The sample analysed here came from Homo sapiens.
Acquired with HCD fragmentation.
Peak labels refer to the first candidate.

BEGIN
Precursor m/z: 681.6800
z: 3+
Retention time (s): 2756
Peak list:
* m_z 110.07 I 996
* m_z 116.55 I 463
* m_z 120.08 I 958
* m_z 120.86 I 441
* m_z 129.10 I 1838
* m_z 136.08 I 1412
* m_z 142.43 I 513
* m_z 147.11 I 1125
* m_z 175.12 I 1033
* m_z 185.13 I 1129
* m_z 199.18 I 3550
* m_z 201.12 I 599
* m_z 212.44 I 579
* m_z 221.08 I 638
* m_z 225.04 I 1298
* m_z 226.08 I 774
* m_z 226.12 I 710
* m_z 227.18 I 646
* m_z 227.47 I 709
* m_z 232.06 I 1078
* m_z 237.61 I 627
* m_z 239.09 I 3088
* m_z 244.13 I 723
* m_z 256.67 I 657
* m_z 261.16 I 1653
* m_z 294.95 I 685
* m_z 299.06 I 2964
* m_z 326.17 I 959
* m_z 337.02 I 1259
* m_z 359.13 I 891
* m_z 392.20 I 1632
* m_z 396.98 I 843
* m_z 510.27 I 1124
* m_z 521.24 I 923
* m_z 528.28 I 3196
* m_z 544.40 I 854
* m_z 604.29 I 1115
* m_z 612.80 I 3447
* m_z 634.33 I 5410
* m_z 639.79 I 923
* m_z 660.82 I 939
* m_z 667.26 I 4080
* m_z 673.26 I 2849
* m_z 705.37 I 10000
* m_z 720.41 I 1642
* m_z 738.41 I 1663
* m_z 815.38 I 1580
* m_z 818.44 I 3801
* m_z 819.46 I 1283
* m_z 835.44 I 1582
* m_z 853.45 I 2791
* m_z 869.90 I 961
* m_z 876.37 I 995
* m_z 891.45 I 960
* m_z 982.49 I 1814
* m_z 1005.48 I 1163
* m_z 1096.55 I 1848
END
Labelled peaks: 147.11 y1 +K, 261.16 y2 +N, 392.20 y3 +M, 521.24 y4 +E, 634.33 y5 +L, 705.37 y6 +A, 818.44 y7 +L, 528.28 b4, 738.41 b6 +PI, 853.45 b7 +D, 982.49 b8 +E, 1096.55 b9 +N, 612.80 b10^2 +Q, 891.45 b15^2, 129.10 y1-H2O, 244.13 y2-NH3, 510.27 b4-H2O, 720.41 b6-H2O, 835.44 b7-H2O, 604.29 b10-NH3^2, 660.82 b11-NH3^2, 185.13 internal LA, 326.17 internal PID
Peptide call: EERLPIDENQLALEMNK with an M+1 precursor
P(correct): 85%
PTMs: none
Elemental formula: C86H144N24O31S
Calculated monoisotopic mass: 2041.0150 Da
Cleavages seen: 12 of 16
Protein: Neprilysin (MME, P08473)
Precursor neutral mass: 2042.018 Da (M+1 peak)